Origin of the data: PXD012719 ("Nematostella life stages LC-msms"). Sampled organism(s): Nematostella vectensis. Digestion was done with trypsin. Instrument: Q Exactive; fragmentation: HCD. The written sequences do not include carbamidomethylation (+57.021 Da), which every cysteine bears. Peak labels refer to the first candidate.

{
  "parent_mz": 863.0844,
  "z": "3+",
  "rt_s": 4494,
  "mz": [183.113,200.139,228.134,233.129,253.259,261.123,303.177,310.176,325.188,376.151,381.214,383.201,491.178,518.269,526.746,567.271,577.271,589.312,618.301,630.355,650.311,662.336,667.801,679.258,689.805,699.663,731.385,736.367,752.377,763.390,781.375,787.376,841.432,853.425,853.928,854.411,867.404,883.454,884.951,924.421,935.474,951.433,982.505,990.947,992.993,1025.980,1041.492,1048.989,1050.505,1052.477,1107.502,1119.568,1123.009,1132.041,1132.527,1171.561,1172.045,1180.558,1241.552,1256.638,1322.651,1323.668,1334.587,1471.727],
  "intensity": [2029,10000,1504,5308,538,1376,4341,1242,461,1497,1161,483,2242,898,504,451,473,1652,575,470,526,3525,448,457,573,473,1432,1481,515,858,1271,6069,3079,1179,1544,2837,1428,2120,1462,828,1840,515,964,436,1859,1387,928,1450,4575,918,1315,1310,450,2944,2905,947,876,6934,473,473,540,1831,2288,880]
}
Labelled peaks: a2 (200.139) | b2 (228.134) | int. PY-CO (233.129) | int. PY (261.123) | y2 (310.176) | b3 (325.188) | int. PYD (376.151) | y3 (381.214) | int. PYDD (491.178) | y4 (518.269) | y5 (589.312) | int. PYDDTS (679.258) | y6 (736.367) | y20+++ (787.376) | y14++ (841.432) | y7 (883.454) | y15++ (884.951) | y16++ (935.474) | y8 (982.505) | b17-H2O++ (990.947) | y17++ (992.993) | y18-H2O++ (1041.492) | y18++ (1050.505) | y9 (1119.568) | y19-H2O++ (1123.009) | y19++ (1132.041) | y20-H2O++ (1171.561) | y20-NH3++ (1172.045) | y20++ (1180.558) | y10 (1256.638) | y12 (1471.727)
Best candidate: NLPYDDTSPISQHHVFFAHAYK, probability 99%
Monoisotopic mass: 2586.2292 Da | Error: +0.8 ppm | Share of listed intensity explained: 62% | Residues whose order the peaks leave open: N1-L2, P9-I10, S11-Q12, Y21-K22